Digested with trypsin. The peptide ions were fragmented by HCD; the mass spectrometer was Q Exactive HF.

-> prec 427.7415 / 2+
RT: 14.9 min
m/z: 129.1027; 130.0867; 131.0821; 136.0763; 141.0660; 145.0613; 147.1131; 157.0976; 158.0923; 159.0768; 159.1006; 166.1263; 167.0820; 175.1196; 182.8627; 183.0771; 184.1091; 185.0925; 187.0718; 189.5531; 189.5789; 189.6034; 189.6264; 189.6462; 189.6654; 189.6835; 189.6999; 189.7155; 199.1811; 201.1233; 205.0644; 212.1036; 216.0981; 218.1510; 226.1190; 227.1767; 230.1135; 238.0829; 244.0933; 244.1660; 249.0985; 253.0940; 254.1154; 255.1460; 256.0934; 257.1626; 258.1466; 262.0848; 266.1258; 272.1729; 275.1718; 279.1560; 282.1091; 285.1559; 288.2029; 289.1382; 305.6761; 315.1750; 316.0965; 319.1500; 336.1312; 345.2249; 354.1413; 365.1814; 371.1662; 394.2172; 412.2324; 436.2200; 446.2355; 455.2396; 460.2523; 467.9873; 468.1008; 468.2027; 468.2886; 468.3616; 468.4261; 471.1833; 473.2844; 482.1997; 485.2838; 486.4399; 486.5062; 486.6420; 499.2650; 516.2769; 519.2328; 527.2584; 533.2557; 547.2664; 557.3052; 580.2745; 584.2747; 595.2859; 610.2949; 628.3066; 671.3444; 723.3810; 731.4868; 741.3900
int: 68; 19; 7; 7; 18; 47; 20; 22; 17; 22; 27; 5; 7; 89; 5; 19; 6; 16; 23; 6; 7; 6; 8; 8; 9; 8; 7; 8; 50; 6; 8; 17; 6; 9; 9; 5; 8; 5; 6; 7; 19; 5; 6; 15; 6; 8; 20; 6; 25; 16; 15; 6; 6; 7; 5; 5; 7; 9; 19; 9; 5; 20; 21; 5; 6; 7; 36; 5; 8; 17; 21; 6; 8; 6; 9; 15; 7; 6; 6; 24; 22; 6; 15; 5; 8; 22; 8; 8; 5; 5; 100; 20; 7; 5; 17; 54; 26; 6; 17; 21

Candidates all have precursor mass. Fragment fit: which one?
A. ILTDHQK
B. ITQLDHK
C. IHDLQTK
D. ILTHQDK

A - ILTDHQK.

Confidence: 0.99
Peak annotations:
129.1027 → y1-H2O
130.0867 → y1-NH3
147.1131 → y1
199.1811 → a2
227.1767 → b2
257.1626 → y2-H2O
258.1466 → y2-NH3
275.1718 → y2
412.2324 → y3
527.2584 → y4
610.2949 → y5-H2O
628.3066 → y5
723.3810 → y6-H2O
741.3900 → y6